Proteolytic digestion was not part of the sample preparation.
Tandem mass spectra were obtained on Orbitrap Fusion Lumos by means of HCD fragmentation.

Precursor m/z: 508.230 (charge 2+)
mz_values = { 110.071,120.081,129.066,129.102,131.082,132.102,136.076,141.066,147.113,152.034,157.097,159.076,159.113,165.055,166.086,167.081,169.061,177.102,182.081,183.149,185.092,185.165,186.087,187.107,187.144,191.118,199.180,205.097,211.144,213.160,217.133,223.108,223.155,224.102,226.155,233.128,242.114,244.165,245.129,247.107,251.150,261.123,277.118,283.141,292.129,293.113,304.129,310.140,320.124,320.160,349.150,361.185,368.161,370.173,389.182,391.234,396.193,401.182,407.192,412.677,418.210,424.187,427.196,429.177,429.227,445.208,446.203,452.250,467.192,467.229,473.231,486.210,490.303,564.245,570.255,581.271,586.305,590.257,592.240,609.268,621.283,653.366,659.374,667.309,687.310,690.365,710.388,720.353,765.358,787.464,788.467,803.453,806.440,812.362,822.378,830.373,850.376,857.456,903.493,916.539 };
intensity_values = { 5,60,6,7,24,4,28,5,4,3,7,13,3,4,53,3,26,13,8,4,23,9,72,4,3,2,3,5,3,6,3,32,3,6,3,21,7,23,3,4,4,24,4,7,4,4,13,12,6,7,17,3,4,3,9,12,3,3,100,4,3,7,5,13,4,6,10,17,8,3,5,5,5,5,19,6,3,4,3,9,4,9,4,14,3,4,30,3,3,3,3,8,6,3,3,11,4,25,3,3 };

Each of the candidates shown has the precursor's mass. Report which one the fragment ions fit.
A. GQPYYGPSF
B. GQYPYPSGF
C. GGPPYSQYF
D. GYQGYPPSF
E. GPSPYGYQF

Best fit: B
Matched b and y ion counts: 9 for A, 12 for B, 3 for C, 4 for D and 3 for E.

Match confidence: 0.99
Matched peaks:
120.081 imm(F)
136.076 imm(Y)
157.097 int. PS-CO
166.086 y1
167.081 int. PS-H2O
169.061 b2-NH3
185.092 int. PS
186.087 b2
205.097 y2-H2O
223.108 y2
224.102 int. PSG-H2O
233.128 int. YP-CO
242.114 int. PSG
261.123 int. YP
292.129 y3-H2O
310.140 y3
349.150 b3
389.182 y4-H2O
407.192 y4
418.210 a4
424.187 int. YPY
429.177 b4-NH3
445.208 int. PYPS
446.203 b4
570.255 y5
581.271 a5
592.240 b5-NH3
609.268 b5
667.309 y6
812.362 y7-H2O
822.378 a8
830.373 y7
850.376 b8
Probably co-isolated: SAFGYVFPK, charge 2, m/z 508.27; its peaks: y1 147.113, b2 159.076, y2 244.165, y3 391.234, y4 490.303, y5 653.366, y6 710.388, y7 857.456